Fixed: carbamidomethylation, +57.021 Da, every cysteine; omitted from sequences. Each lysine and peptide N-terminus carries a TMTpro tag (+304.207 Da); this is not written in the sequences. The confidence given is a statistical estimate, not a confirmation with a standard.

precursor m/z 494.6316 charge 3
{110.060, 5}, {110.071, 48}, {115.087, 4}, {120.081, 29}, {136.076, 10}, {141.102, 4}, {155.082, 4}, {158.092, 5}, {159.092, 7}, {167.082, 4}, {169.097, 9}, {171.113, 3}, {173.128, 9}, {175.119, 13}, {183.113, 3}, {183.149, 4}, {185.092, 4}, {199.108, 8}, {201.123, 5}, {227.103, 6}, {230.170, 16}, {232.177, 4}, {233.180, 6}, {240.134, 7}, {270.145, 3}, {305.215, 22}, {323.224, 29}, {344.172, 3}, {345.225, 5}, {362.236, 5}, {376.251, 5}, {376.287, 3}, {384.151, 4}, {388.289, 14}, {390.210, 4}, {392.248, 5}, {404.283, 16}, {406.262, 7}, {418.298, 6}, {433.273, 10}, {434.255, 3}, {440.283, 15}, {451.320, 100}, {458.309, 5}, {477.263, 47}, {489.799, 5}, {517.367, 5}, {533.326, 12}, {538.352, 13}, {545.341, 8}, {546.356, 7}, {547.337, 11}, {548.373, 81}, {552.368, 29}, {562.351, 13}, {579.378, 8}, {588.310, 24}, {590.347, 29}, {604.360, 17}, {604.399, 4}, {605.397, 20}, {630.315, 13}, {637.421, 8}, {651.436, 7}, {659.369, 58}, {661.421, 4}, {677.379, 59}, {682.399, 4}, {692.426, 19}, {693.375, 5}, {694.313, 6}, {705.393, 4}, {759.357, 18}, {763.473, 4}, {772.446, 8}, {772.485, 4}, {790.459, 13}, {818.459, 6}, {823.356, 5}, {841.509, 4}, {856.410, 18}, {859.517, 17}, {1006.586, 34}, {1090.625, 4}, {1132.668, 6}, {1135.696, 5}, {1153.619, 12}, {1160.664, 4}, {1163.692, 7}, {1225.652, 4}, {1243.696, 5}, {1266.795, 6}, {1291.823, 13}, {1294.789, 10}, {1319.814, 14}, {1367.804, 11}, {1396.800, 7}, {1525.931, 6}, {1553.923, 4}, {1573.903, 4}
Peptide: GDISLSGPK
Reliability: 99%
Chemical formula: C53[13C]14H114N12[15N]4O20
Backbone bonds with an ion: 8 of 8
Precursor neutral mass: 1480.873 Da
Order not shown by the fragments: none
Peak assignments: 451.32 (y_1) | 548.37 (y_2) | 677.38 (b_4) | 659.37 (b_4-H2O) | 477.26 (b_2) | 590.35 (b_3) | 305.22 (intact tag) | 605.40 (y_3) | 692.43 (y_4) | 562.35 (a_3) | 790.46 (b_5) | 772.45 (b_5-H2O) | 362.24 (b_1)

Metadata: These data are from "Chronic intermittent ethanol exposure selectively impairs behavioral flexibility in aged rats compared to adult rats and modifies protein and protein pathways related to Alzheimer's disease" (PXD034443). The specimen is from Rattus norvegicus. Conditions of this sample: material: hippocampus; time: young adult (8 weeks old at start); tmt mix: ethanol gavage and water gavage rats; fraction: 5. Cleavage enzyme: trypsin. Spectra from Q Exactive HF.